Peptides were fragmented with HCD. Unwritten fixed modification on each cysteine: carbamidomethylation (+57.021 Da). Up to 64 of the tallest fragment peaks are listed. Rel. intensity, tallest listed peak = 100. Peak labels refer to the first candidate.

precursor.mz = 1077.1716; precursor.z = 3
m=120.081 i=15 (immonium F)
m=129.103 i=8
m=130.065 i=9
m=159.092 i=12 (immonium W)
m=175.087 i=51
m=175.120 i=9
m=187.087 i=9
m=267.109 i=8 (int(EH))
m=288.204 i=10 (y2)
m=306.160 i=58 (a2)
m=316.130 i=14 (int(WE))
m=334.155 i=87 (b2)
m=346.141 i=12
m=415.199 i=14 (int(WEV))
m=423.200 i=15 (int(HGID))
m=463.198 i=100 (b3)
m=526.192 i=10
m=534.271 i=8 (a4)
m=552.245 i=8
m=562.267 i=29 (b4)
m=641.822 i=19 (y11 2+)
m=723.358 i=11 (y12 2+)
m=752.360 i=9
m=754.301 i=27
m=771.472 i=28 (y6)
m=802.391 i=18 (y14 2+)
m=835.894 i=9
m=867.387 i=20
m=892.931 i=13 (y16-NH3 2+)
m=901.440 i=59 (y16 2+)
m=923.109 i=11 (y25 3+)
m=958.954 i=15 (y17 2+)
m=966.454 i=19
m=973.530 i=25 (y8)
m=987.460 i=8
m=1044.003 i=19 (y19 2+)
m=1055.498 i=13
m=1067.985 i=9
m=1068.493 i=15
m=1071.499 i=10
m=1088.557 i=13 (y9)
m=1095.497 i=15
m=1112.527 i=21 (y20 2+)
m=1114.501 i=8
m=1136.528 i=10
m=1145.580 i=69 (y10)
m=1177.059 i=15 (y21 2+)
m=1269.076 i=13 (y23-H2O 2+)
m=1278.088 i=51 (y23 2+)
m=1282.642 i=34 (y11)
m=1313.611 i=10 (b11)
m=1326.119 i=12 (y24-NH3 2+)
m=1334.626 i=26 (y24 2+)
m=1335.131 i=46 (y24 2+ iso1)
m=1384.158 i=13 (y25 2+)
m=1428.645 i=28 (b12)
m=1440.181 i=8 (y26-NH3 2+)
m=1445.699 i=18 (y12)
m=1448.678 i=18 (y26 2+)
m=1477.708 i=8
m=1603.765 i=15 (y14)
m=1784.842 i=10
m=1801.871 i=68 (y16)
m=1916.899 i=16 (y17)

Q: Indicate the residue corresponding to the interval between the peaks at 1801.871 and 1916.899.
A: They sit 115.028 apart, and that matches aspartate (D) (residue mass 115.027).

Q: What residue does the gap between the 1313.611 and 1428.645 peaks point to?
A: The spacing of 115.034 matches aspartate (D), whose residue mass is 115.027.

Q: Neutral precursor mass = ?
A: (m/z − 1.00728) × 3 = 3228.493 Da.

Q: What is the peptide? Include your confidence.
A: FWEVISDEHGIDPTGTYHGDSDLQLERI (confidence 0.99)